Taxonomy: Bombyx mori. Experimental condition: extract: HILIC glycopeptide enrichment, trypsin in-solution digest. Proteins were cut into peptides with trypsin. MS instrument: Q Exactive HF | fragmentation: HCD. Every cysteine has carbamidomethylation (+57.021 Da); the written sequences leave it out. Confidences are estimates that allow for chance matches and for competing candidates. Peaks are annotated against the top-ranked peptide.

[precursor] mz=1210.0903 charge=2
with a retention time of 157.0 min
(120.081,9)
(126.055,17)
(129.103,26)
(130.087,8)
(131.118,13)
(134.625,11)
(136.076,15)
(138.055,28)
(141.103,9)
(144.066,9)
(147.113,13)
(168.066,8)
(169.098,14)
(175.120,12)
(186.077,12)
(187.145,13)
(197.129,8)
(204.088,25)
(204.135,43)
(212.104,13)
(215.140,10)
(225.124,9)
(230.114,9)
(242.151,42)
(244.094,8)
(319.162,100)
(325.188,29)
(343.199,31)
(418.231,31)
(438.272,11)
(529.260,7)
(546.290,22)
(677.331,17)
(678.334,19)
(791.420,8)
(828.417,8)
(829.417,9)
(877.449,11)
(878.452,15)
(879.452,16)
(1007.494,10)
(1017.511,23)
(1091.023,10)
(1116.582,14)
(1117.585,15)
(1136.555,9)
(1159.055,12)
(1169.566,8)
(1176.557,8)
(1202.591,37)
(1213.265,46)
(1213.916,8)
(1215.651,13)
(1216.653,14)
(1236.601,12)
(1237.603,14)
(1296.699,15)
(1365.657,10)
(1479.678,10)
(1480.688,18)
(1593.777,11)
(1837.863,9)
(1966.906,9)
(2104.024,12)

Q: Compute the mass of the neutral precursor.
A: 2418.166 Da, the result of (m/z minus 1.00728) times 2.

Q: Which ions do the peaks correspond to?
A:
319.162	y3
204.135	y2
242.151	b2
418.231	y4
343.199	b3
325.188	b3-H2O
129.103	y1-H2O
546.290	y5
677.331	y6
147.113	y1
877.449	y8
438.272	b4-H2O
225.124	b2-NH3
130.087	y1-NH3
828.417	b7
529.260	y5-NH3

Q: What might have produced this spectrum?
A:
1. IQTIENELDQTQESLMQVN[Deamidated]GK	confident, 99%

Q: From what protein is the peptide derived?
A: Tropomyosin-2 (Q1HPQ0), residues 50 to 70; it is shared, with other genes numbering 1.

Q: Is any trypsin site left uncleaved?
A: The peptide contains none.

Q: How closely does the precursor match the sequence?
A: Error in ppm: +3.1 (calculated m/z 1210.0865).